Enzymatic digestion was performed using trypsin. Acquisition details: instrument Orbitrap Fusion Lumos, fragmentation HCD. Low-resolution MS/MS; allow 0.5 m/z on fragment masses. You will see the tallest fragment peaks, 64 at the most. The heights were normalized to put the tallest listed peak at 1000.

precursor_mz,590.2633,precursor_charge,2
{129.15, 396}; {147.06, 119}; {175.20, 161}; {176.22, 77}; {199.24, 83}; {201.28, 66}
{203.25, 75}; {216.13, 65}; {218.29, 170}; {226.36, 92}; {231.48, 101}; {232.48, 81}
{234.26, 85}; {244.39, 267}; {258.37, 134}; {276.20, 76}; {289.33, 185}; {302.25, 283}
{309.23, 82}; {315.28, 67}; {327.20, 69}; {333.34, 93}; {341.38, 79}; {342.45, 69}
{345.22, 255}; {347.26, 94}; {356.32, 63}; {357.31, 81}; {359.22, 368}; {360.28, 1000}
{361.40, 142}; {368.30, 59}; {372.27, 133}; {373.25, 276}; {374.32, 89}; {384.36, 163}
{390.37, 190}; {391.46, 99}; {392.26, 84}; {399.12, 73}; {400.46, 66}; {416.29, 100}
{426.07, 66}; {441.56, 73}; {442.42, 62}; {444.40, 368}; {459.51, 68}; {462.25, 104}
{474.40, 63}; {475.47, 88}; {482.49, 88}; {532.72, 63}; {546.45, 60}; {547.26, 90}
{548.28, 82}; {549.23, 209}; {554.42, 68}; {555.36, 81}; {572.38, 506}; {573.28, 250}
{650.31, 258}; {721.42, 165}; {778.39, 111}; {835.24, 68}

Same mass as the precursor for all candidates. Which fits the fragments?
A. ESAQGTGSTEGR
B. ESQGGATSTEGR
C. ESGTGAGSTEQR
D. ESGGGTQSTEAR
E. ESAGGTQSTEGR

ESQGGATSTEGR, labeled B. Ion matches (b and y): 7 for A, 12 for B, 3 for C, 2 for D and 9 for E.

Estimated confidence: 99%
Identified fragments:
- y1, 175.20
- y4, 462.25
- y5, 549.23
- y6, 650.31
- y7, 721.42
- y8, 778.39
- y10++, 482.49
- b3, 345.22
- b3-H2O, 327.20